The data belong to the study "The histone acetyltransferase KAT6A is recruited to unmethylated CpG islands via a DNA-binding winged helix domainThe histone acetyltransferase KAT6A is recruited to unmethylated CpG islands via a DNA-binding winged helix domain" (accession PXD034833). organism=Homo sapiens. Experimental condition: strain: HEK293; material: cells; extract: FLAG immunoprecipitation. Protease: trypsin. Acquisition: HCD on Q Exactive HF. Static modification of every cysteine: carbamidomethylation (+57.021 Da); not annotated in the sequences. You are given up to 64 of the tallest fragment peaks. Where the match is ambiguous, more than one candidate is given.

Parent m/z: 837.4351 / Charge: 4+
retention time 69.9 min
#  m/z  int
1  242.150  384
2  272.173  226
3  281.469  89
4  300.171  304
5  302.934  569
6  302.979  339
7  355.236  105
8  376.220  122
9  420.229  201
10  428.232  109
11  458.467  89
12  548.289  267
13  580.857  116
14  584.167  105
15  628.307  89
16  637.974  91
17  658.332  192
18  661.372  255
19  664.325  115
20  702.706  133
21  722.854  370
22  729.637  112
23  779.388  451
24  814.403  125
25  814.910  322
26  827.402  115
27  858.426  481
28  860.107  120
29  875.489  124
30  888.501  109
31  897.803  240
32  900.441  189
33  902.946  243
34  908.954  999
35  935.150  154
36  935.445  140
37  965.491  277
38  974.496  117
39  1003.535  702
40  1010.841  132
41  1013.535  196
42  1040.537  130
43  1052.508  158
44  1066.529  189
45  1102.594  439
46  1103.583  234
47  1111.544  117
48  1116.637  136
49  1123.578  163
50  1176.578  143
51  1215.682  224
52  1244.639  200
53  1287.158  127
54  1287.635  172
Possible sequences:
  LWQTTEEIPKRETYCPVIVDNLIQLCK: 90%
Modified residues: only the fixed ones
Elemental formula: C149H240N38O45S2
Precursor mass error: +0.4 ppm
Matched intensity: 32%
Cleavages seen: 10 of 26
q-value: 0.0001
Organism: Homo sapiens
Order not shown by the fragments: L1-W2, T4-V17, L25-K27
Peak annotations:
272.173 a2
300.171 b2
355.236 int LIQ
420.229 y3
428.232 b3
548.289 y4
661.372 y5
858.426 b21^3
888.501 y7
974.496 y16-NH3^2
1003.535 y8
1066.529 b17^2
1102.594 y9
1215.682 y10
1287.158 b21^2